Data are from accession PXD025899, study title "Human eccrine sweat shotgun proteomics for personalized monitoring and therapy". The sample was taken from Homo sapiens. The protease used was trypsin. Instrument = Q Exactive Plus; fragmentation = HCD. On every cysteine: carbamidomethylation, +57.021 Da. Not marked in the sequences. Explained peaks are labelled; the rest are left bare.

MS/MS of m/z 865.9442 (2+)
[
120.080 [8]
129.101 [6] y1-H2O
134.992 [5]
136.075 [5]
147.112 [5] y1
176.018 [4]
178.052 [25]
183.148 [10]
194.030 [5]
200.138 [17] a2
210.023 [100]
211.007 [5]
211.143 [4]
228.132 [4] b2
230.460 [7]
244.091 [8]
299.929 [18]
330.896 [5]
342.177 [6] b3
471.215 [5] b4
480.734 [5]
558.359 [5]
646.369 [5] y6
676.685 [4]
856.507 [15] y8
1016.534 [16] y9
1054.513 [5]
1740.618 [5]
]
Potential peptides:
1. NLNEMLCPIIASEVK 0.99
Mass error: -0.2 ppm; Matched intensity: 25%; Cleavages seen: 7 of 14; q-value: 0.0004; Protein: BPI fold-containing family C protein (BPIFC, Q8NFQ6); Location: 194-208; Protein's organism: Homo sapiens; Neutral mass: 1729.874 Da